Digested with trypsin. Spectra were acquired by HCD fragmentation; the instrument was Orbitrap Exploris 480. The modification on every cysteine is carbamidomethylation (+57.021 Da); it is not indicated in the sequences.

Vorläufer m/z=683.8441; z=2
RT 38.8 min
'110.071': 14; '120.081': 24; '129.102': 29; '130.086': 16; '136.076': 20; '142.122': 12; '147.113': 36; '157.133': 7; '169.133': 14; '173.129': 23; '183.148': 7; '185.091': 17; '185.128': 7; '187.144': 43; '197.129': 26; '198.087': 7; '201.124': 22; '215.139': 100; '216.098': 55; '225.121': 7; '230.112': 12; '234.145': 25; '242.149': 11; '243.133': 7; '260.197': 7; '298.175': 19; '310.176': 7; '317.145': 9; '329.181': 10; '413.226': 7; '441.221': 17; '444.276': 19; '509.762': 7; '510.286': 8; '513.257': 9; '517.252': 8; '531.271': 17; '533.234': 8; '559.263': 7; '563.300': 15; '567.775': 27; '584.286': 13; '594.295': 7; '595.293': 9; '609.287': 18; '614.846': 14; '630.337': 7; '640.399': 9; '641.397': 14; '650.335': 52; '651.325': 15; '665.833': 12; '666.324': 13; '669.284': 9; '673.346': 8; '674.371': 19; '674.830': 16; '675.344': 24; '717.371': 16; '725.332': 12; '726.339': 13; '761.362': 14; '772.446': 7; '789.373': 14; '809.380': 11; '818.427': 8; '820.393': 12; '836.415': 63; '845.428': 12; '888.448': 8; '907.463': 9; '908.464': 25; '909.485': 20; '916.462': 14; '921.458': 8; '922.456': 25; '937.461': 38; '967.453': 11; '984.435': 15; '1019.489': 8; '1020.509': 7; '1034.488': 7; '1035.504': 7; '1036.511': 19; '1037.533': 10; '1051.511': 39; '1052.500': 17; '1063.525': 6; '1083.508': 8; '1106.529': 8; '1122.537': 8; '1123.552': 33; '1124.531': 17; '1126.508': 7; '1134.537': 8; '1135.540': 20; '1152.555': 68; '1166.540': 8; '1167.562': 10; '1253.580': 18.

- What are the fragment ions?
  147.113 [y1] | 234.145 [y2] | 563.300 [y5] | 650.335 [y6] | 836.415 [y7] | 937.461 [y8] | 1051.511 [y9] | 1152.555 [y10] | 215.139 [b2] | 129.102 [y1-H2O] | 130.086 [y1-NH3] | 1034.488 [y9-NH3] | 517.252 [y9-H2O^2+] | 1134.537 [y10-H2O] | 567.775 [y10-H2O^2+] | 197.129 [b2-H2O] | 298.175 [b3-H2O] | 187.144 [a2] | 173.129 [internal LS-CO] | 198.087 [internal TN-H2O] | 201.124 [internal LS] | 216.098 [internal TN] | 225.121 [internal EL-H2O] | 243.133 [internal EL] | 317.145 [internal TTN]

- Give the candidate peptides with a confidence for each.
  LTTNTWSSELSK - 99%

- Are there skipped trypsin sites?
  No missed sites.

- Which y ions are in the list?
  y1, y2, y5, y6, y7, y8, y9 and y10.

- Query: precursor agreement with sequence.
  With a calculated m/z of 683.8461, the error comes to -2.9 ppm.

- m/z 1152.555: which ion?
  At m/z 1152.555: y10, corresponding to the last 10 residues (TNTWSSELSK), charge 1+.